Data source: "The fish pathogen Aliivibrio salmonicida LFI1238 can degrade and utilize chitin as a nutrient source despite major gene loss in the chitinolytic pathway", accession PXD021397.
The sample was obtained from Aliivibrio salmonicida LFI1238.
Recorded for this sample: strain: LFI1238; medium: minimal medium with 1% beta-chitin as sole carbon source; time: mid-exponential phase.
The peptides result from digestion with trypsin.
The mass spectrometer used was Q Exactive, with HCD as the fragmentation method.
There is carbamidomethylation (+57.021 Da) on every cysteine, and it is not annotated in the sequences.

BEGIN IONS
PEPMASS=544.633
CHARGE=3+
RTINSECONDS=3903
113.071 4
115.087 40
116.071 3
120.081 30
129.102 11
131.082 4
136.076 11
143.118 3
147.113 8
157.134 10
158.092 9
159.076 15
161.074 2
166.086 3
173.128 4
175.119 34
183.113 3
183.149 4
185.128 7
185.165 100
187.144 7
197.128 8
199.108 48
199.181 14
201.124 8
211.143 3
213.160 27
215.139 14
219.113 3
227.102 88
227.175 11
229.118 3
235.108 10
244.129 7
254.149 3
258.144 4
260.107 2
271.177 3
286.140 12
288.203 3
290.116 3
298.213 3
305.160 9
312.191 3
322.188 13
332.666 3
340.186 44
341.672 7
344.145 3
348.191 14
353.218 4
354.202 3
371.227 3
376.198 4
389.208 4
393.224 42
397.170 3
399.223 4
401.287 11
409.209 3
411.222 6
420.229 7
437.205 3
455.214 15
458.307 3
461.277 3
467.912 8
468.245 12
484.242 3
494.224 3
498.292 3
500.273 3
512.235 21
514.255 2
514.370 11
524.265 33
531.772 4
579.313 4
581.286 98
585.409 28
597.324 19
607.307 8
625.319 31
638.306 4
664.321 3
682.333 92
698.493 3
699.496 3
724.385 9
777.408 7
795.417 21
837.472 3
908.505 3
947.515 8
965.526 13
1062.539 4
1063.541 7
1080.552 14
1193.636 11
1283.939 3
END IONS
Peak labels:
175.12	y1
322.19	y2
393.22	y3
524.27	y4
581.29	y5
682.33	y6
341.67	y6^2
795.42	y7
908.51	y8
965.53	y9
1080.55	y10
1193.64	y11
597.32	y11^2
213.16	b2
724.39	b7
837.47	b8
158.09	y1-NH3
305.16	y2-NH3
376.20	y3-NH3
664.32	y6-H2O
332.67	y6-H2O^2
777.41	y7-H2O
389.21	y7-H2O^2
947.52	y9-H2O
1062.54	y10-H2O
531.77	y10-H2O^2
185.17	a2
131.08	TG-CO internal
159.08	TG internal
183.15	IP-CO internal
187.14	LT-CO internal
197.13	LT-H2O internal
199.11	PE-CO internal
199.18	LL-CO internal
201.12	LN[+0.9840]-CO internal
211.14	IP internal
215.14	LT internal
219.11	AF internal
227.10	PE internal
227.18	LL internal
229.12	LN[+0.9840] internal
260.11	GMA internal
286.14	LN[+0.9840]G internal
290.12	TGM internal
340.19	IPE internal
399.22	LN[+0.9840]GL internal
455.21	PELN[+0.9840] internal
512.24	PELN[+0.9840]G internal
625.32	PELN[+0.9840]GL internal
120.08	immonium F
Peptide call: VIPELN[+0.9840]GLLTGMAFR - very strong, 99%
Molecular formula: C74H122N18O21S; Monoisotopic mass: 1630.8753 Da; Bond coverage: 12 of 14; Protein match: Glyceraldehyde-3-phosphate dehydrogenase (gap, B6ENP0); Order not fixed by the main ion series: V1-I2, P3-E4